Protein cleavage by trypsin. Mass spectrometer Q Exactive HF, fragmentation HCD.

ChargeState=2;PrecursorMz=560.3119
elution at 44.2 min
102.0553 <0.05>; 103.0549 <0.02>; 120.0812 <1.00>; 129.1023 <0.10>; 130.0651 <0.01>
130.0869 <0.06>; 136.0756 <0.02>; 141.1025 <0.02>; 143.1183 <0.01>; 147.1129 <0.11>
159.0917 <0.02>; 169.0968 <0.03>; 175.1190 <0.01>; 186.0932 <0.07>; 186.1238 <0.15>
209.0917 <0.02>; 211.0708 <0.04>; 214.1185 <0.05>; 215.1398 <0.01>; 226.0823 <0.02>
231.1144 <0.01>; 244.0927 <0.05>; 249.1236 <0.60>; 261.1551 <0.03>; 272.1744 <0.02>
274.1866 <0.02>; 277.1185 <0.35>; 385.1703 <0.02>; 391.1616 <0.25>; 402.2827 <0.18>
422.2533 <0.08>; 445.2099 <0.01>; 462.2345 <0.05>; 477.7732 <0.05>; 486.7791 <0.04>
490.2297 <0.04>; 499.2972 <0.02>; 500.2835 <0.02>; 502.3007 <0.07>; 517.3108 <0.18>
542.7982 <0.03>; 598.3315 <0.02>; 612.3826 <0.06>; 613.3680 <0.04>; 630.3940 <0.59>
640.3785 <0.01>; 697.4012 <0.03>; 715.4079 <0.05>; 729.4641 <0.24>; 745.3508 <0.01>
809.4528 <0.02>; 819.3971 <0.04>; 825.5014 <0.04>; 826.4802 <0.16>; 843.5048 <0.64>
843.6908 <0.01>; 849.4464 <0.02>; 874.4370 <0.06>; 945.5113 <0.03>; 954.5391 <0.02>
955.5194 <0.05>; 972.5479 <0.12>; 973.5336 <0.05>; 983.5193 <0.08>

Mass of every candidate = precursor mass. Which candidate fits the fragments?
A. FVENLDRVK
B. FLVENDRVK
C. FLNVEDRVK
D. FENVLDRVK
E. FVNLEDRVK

Candidate D, FENVLDRVK. Matches (b and y ions) = 8 for A, 7 for B, 7 for C, 13 for D and 6 for E.

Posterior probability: 99%
Labelled peaks: [(120.0812, "imm F"), (843.5048, "y7"), (249.1236, "a2"), (630.3940, "y5"), (277.1185, "b2"), (391.1616, "b3"), (729.4641, "y6"), (402.2827, "y3"), (517.3108, "y4"), (826.4802, "y7-NH3"), (186.1238, "internal NV-CO"), (972.5479, "y8"), (147.1129, "y1"), (129.1023, "y1-H2O"), (422.2533, "y7²⁺"), (612.3826, "y5-H2O"), (130.0869, "y1-NH3"), (874.4370, "b7"), (462.2345, "a4"), (244.0927, "internal EN"), (102.0553, "imm E"), (214.1185, "internal NV"), (955.5194, "y8-NH3"), (477.7732, "y8-H2O²⁺"), (825.5014, "y7-H2O"), (486.7791, "y8²⁺"), (490.2297, "b4"), (613.3680, "y5-NH3"), (954.5391, "y8-H2O"), (500.2835, "y4-NH3"), (226.0823, "internal EN-H2O"), (499.2972, "y4-H2O")]